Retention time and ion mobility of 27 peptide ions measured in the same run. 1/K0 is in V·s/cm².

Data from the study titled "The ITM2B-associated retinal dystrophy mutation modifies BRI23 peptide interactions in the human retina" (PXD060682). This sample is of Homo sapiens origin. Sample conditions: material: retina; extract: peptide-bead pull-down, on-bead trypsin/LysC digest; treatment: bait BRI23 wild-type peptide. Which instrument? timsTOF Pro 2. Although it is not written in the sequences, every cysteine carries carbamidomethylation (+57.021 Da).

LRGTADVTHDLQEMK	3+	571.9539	19.7	0.872
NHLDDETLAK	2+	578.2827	9.3	0.894
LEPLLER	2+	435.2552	21.1	0.794
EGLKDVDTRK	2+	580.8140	6.8	0.896
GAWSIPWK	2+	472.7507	34.3	0.789
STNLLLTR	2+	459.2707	20.6	0.813
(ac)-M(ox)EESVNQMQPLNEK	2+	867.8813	21.3	1.118
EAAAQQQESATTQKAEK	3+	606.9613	5.4	0.882
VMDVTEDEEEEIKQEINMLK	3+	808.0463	39.6	1.046
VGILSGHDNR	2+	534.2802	10.6	0.892
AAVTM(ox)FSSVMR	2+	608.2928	24.1	0.901
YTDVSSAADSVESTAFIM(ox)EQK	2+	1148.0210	35.2	1.236
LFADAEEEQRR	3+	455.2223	12.0	0.771
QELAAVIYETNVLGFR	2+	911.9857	42.2	1.156
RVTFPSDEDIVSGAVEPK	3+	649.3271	28.4	0.964
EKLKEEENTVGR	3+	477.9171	6.5	0.776
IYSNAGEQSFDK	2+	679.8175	12.9	0.952
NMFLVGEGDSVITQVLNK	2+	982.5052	42.2	1.200
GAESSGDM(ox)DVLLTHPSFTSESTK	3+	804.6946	31.3	1.047
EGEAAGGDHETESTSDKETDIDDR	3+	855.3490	7.9	0.977
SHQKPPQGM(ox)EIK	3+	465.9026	8.2	0.780
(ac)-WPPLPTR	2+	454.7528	17.7	0.807
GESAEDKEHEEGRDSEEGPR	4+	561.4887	5.3	0.816
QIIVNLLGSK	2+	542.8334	33.1	0.892
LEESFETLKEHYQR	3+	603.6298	21.7	0.907
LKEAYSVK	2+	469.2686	8.3	0.828
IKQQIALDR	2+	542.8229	11.4	0.867